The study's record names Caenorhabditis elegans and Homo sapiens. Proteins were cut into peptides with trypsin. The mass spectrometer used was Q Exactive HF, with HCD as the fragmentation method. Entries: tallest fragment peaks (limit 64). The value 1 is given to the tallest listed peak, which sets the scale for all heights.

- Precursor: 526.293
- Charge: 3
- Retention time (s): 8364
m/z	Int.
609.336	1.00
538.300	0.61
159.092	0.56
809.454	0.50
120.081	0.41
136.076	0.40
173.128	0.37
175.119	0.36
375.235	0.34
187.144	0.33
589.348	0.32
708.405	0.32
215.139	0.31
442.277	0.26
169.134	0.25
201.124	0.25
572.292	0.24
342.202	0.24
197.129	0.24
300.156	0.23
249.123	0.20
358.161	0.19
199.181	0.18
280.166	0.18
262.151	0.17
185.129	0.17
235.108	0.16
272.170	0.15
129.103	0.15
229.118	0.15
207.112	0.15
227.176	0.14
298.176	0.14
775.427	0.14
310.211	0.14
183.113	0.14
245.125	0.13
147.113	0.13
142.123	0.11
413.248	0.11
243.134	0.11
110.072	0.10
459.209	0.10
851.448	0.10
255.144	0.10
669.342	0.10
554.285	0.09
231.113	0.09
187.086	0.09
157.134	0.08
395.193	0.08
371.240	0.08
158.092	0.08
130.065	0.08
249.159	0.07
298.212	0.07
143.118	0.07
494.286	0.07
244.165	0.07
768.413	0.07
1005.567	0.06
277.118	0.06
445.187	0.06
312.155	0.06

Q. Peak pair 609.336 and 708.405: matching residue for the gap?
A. Here the gap is 99.069, a match for valine (V) with its residue mass of 99.068.

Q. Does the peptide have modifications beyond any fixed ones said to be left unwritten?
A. No reportable modification.

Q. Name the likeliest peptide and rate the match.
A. LTLEDPVTVAYISR
Posterior probability: 0.99

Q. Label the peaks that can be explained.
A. imm. Y 136.076 | y1-NH3 158.092 | internal-VT-CO 173.128 | y1 175.119 | internal-VT-H2O 183.113 | a2 187.144 | b2-H2O 197.129 | internal-VT 201.124 | internal-AY-CO 207.112 | b2 215.139 | internal-AY 235.108 | internal-LE 243.134 | y2-NH3 245.125 | y2 262.151 | internal-PVT-H2O 280.166 | internal-PVT 298.176 | b3-H2O 310.211 | internal-DPV 312.155 | internal-LED 358.161 | y3 375.235 | internal-TLED 459.209 | y9-H2O++ 494.286 | y4 538.300 | b5-H2O 554.285 | b5 572.292 | y5 609.336 | b6 669.342 | y6 708.405 | b7 768.413 | y7 809.454 | b8-H2O 851.448 | y9 1005.567

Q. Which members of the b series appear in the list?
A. b2, b5, b6 and b7.

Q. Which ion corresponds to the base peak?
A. The ion at m/z 609.336 is y5, corresponding to the last 5 residues (AYISR), charge 1+.

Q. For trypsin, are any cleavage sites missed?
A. Zero.